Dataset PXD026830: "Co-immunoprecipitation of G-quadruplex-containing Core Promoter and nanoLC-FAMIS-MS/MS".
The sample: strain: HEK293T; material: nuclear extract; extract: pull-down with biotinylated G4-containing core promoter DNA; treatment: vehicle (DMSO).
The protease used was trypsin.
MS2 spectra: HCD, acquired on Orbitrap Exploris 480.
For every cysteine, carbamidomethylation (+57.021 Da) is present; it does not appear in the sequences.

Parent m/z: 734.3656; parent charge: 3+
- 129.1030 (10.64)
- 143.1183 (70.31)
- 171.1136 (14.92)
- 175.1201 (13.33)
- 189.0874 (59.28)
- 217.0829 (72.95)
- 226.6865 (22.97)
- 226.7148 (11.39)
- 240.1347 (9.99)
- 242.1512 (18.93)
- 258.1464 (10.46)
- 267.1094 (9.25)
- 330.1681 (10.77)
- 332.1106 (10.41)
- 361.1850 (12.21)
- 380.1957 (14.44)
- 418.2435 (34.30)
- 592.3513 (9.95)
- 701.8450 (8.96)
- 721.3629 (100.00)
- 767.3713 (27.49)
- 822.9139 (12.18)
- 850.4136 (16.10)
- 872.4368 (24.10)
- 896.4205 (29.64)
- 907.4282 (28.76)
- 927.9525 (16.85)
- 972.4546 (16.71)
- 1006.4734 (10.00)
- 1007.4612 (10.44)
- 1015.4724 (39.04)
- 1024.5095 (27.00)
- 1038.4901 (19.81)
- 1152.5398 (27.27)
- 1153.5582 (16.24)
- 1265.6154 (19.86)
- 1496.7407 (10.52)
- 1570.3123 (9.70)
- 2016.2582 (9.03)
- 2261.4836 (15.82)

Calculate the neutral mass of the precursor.
2200.075 Da, calculated as (m/z − 1.00728) × 3.

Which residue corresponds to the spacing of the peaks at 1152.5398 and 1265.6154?
Gap of 113.0756 observed, consistent with residue mass 113.0841 for leucine or isoleucine (L/I).

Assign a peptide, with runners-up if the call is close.
* SEIQVLEHLNTTDPNSTFR - 0.99

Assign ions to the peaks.
175.1201 is y1+, 189.0874 is a2+, 217.0829 is b2+, 242.1512 is int. IQ, 267.1094 is int. EH, 330.1681 is b3+, 361.1850 is y6++, 380.1957 is int. LEH, 701.8450 is y12++, 721.3629 is y6+, 822.9139 is y14++, 872.4368 is y15++, 927.9525 is y16-NH3++, 1038.4901 is y9+, 1152.5398 is y10+, 1265.6154 is y11+
Further peaks fit a co-eluting peptide: GLSEDTTEETLKESFDGSVR/3 at m/z 734.01, with 171.1136 is b2+, 258.1464 is b3+, 418.2435 is y4+, 767.3713 is y7+, 896.4205 is y8+, 1024.5095 is y9+